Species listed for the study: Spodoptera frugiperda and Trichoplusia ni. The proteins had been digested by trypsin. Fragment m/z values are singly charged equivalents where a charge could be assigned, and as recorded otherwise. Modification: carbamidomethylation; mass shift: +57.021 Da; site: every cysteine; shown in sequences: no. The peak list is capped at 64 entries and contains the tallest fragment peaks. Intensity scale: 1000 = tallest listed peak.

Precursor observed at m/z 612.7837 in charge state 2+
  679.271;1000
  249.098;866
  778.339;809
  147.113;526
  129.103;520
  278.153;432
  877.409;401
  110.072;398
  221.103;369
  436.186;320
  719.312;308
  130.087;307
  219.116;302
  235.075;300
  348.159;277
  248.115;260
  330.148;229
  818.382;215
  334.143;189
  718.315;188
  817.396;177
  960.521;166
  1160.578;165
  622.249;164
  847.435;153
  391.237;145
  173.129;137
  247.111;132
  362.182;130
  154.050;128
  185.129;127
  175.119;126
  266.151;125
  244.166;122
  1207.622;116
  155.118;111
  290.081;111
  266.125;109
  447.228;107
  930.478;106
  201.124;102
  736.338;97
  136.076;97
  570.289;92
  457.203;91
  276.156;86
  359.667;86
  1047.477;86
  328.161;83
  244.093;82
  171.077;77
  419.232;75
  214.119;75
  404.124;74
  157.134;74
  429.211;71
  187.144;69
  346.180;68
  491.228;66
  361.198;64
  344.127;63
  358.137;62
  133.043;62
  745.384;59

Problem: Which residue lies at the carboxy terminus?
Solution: Lysine, written K.

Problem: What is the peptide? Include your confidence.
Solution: LSM(+15.99)VVGGECEK, firm, 99%

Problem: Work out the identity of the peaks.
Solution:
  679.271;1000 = y6
  249.098;866 = unknown
  778.339;809 = y7
  147.113;526 = y1
  129.103;520 = y1-H2O
  278.153;432 = unknown
  877.409;401 = y8
  110.072;398 = unknown
  221.103;369 = unknown
  436.186;320 = y3
  719.312;308 = unknown
  130.087;307 = y1-NH3
  219.116;302 = unknown
  235.075;300 = unknown
  348.159;277 = b3
  248.115;260 = unknown
  330.148;229 = b3-H2O
  818.382;215 = unknown
  334.143;189 = SM(+15.99)V internal
  718.315;188 = unknown
  817.396;177 = unknown
  960.521;166 = unknown
  1160.578;165 = unknown
  622.249;164 = y5
  847.435;153 = unknown
  391.237;145 = unknown
  173.129;137 = a2
  247.111;132 = unknown
  362.182;130 = unknown
  154.050;128 = unknown
  185.129;127 = unknown
  175.119;126 = unknown
  266.151;125 = unknown
  244.166;122 = unknown
  1207.622;116 = unknown
  155.118;111 = unknown
  290.081;111 = unknown
  266.125;109 = unknown
  447.228;107 = b4
  930.478;106 = unknown
  201.124;102 = b2
  736.338;97 = unknown
  136.076;97 = unknown
  570.289;92 = unknown
  457.203;91 = unknown
  276.156;86 = y2
  359.667;86 = unknown
  1047.477;86 = y10-CH4SO
  328.161;83 = unknown
  244.093;82 = GGE internal
  171.077;77 = unknown
  419.232;75 = a4
  214.119;75 = VGG internal
  404.124;74 = GGEC internal
  157.134;74 = unknown
  429.211;71 = unknown
  187.144;69 = unknown
  346.180;68 = M(+15.99)VV internal
  491.228;66 = unknown
  361.198;64 = unknown
  344.127;63 = unknown
  358.137;62 = unknown
  133.043;62 = Imm-C(cam)
  745.384;59 = unknown

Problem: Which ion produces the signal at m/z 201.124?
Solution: The ion b2 accounts for m/z 201.124: the first 2 residues (LS), charge 1+.

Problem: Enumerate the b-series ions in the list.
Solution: b2, b3 and b4.

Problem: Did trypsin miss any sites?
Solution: The peptide contains none.

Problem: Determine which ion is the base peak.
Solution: m/z 679.271 is y6: the last 6 residues (GGECEK), charge 1+.